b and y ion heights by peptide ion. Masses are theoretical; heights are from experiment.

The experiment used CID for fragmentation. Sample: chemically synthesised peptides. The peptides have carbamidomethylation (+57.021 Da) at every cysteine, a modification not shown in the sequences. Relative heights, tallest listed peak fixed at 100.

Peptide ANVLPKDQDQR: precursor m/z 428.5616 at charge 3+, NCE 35
152.092 -- 1 [y2++]
175.119 -- 1 [y1]
186.087 -- 21 [b2]
209.606 -- 1 [y3++]
285.156 -- 19 [b3]
303.178 -- 13 [y2]
331.149 -- 1 [y5++]
369.711 -- 1 [b7++]
398.240 -- 9 [b4]
418.204 -- 1 [y3]
443.723 -- 71 [y7++]
491.254 -- 6 [b9++]
495.293 -- 1 [b5]
500.265 -- 60 [y8++]
546.263 -- 1 [y4]
549.799 -- 100 [y9++]
555.283 -- 1 [b10++]
606.820 -- 3 [y10++]
623.388 -- 1 [b6]
661.290 -- 1 [y5]
738.414 -- 1 [b7]
789.385 -- 1 [y6]
866.473 -- 1 [b8]
886.438 -- 1 [y7]

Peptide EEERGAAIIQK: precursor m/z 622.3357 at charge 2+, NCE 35
259.092 -- 2 [b2]
275.171 -- 12 [y2]
286.692 -- 1 [y5++]
301.132 -- 1 [b5++]
322.211 -- 1 [y6++]
372.170 -- 1 [b7++]
388.135 -- 28 [b3]
388.255 -- 28 [y3]
428.712 -- 19 [b8++]
428.772 -- 19 [y8++]
485.254 -- 4 [b9++]
493.293 -- 100 [y9++]
501.340 -- 8 [y4]
544.236 -- 6 [b4]
549.283 -- 5 [b10++]
557.814 -- 24 [y10++]
572.377 -- 6 [y5]
601.258 -- 3 [b5]
643.414 -- 2 [y6]
672.295 -- 7 [b6]
700.435 -- 6 [y7]
743.332 -- 19 [b7]
856.416 -- 86 [b8]
856.536 -- 86 [y8]
969.500 -- 97 [b9]
985.579 -- 2 [y9]
1097.559 -- 50 [b10]
1114.621 -- 1 [y10]

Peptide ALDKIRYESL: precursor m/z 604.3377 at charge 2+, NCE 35
185.128 -- 8 [b2]
219.134 -- 11 [y2]
271.171 -- 1 [b5++]
300.155 -- 9 [b3]
334.174 -- 1 [y5++]
348.177 -- 1 [y3]
349.221 -- 2 [b6++]
428.250 -- 11 [b4]
430.753 -- 6 [b7++]
454.764 -- 62 [y7++]
495.274 -- 68 [b8++]
511.240 -- 4 [y4]
512.277 -- 100 [y8++]
538.790 -- 55 [b9++]
541.334 -- 27 [b5]
568.819 -- 25 [y9++]
667.341 -- 68 [y5]
697.436 -- 21 [b6]
780.425 -- 86 [y6]
860.499 -- 8 [b7]
908.520 -- 22 [y7]
989.541 -- 22 [b8]
1023.547 -- 40 [y8]
1076.573 -- 2 [b9]
1136.631 -- 1 [y9]

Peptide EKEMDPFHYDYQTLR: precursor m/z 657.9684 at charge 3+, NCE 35
194.097 -- 1 [b3++]
195.129 -- 1 [y3++]
258.145 -- 1 [b2]
259.158 -- 1 [y4++]
288.203 -- 1 [y2]
317.131 -- 1 [b5++]
387.187 -- 1 [b3]
389.251 -- 3 [y3]
398.203 -- 1 [y6++]
439.192 -- 1 [b7++]
479.735 -- 1 [y7++]
507.721 -- 1 [b8++]
517.309 -- 3 [y4]
518.228 -- 1 [b4]
548.265 -- 12 [y8++]
589.253 -- 1 [b9++]
621.799 -- 2 [y9++]
633.255 -- 10 [b5]
646.766 -- 6 [b10++]
670.325 -- 100 [y10++]
680.373 -- 9 [y5]
727.839 -- 16 [y11++]
728.298 -- 16 [b11++]
730.308 -- 1 [b6]
792.327 -- 1 [b12++]
793.359 -- 18 [y12++]
795.400 -- 9 [y6]
842.851 -- 1 [b13++]
857.880 -- 40 [y13++]
877.376 -- 1 [b7]
899.393 -- 1 [b14++]
921.928 -- 1 [y14++]
958.463 -- 13 [y7]
1014.435 -- 1 [b8]
1095.522 -- 2 [y8]
1177.498 -- 1 [b9]
1242.590 -- 1 [y9]
1292.525 -- 1 [b10]
1339.643 -- 1 [y10]
1455.589 -- 1 [b11]

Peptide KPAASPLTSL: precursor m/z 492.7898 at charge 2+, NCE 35
132.102 -- 1 [y1]
219.134 -- 59 [y2]
226.155 -- 3 [b2]
228.134 -- 1 [b5++]
276.661 -- 1 [b6++]
297.192 -- 3 [b3]
320.182 -- 23 [y3]
333.203 -- 1 [b7++]
368.229 -- 39 [b4]
383.727 -- 11 [b8++]
427.243 -- 52 [b9++]
433.266 -- 2 [y4]
455.261 -- 27 [b5]
530.318 -- 22 [y5]
552.314 -- 1 [b6]
617.350 -- 26 [y6]
665.398 -- 53 [b7]
688.388 -- 2 [y7]
759.425 -- 3 [y8]
766.446 -- 100 [b8]
853.478 -- 28 [b9]
856.477 -- 1 [y9]

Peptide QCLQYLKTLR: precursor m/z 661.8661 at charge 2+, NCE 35
288.203 -- 13 [y2]
289.096 -- 13 [b2]
315.719 -- 1 [y5++]
389.251 -- 60 [y3]
397.250 -- 4 [y6++]
402.181 -- 16 [b3]
461.279 -- 8 [y7++]
517.346 -- 69 [y4]
517.821 -- 69 [y8++]
518.268 -- 22 [b8++]
530.239 -- 10 [b4]
574.810 -- 3 [b9++]
597.837 -- 24 [y9++]
630.430 -- 100 [y5]
693.302 -- 7 [b5]
793.493 -- 66 [y6]
806.387 -- 11 [b6]
921.552 -- 49 [y7]
934.482 -- 4 [b7]
1034.636 -- 55 [y8]
1035.529 -- 33 [b8]
1148.613 -- 12 [b9]
1194.666 -- 2 [y9]

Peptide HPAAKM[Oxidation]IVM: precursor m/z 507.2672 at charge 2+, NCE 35
150.058 -- 2 [y1]
189.100 -- 1 [b4++]
235.119 -- 31 [b2]
249.127 -- 6 [y2]
253.148 -- 4 [b5++]
306.156 -- 1 [b3]
319.174 -- 1 [y5++]
362.211 -- 1 [y3]
377.193 -- 5 [b4]
383.207 -- 6 [b7++]
390.211 -- 1 [y7++]
432.742 -- 100 [b8++]
438.738 -- 75 [y8++]
637.341 -- 2 [y5]
652.324 -- 2 [b6]
708.378 -- 4 [y6]
765.408 -- 6 [b7]
779.415 -- 30 [y7]
864.476 -- 3 [b8]
876.468 -- 16 [y8]

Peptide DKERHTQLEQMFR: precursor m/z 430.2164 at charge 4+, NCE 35
161.597 -- 1 [y2++]
175.119 -- 17 [y1]
177.096 -- 1 [b4+++]
187.090 -- 5 [b3++]
222.782 -- 1 [b5+++]
227.118 -- 9 [y3++]
244.129 -- 3 [b2]
256.465 -- 2 [b6+++]
265.140 -- 2 [b4++]
291.147 -- 22 [y4++]
299.151 -- 6 [b7+++]
322.187 -- 78 [y2]
333.670 -- 5 [b5++]
336.846 -- 21 [b8+++]
355.668 -- 7 [y5++]
373.172 -- 20 [b3]
384.193 -- 10 [b6++]
397.198 -- 14 [y9+++]
412.210 -- 42 [y6++]
448.223 -- 43 [b7++]
449.231 -- 6 [y10+++]
453.228 -- 100 [y3]
466.226 -- 19 [b11+++]
476.239 -- 6 [y7++]
492.246 -- 8 [y11+++]
504.765 -- 36 [b8++]
515.249 -- 4 [b12+++]
526.763 -- 4 [y8++]
529.273 -- 18 [b4]
534.944 -- 8 [y12+++]
569.286 -- 78 [b9++]
581.286 -- 65 [y4]
595.293 -- 4 [y9++]
633.315 -- 70 [b10++]
666.332 -- 4 [b5]
673.343 -- 2 [y10++]
698.836 -- 5 [b11++]
710.329 -- 3 [y5]
767.379 -- 1 [b6]
772.370 -- 1 [b12++]
801.912 -- 1 [y12++]
823.413 -- 1 [y6]
1052.519 -- 1 [y8]

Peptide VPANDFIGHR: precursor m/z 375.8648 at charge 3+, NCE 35
156.593 -- 1 [y2++]
175.119 -- 2 [y1]
185.103 -- 2 [y3++]
197.128 -- 3 [b2]
241.645 -- 3 [y4++]
268.166 -- 1 [b3]
312.178 -- 1 [y2]
315.180 -- 5 [y5++]
369.199 -- 21 [y3]
382.208 -- 1 [b4]
429.714 -- 1 [y7++]
465.233 -- 31 [y8++]
476.238 -- 1 [b9++]
482.283 -- 5 [y4]
497.235 -- 7 [b5]
513.759 -- 100 [y9++]
629.352 -- 1 [y5]
644.304 -- 10 [b6]
744.379 -- 1 [y6]
757.388 -- 1 [b7]
814.409 -- 1 [b8]
858.422 -- 1 [y7]
929.459 -- 1 [y8]

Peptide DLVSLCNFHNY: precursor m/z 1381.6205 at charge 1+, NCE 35
415.219 -- 1 [b4]
433.183 -- 8 [y3]
528.303 -- 1 [b5]
580.251 -- 7 [y4]
688.333 -- 2 [b6]
694.294 -- 10 [y5]
802.376 -- 3 [b7]
854.325 -- 20 [y6]
949.445 -- 24 [b8]
967.409 -- 14 [y7]
1054.441 -- 39 [y8]
1086.504 -- 78 [b9]
1153.510 -- 13 [y9]
1200.547 -- 100 [b10]
1266.594 -- 54 [y10]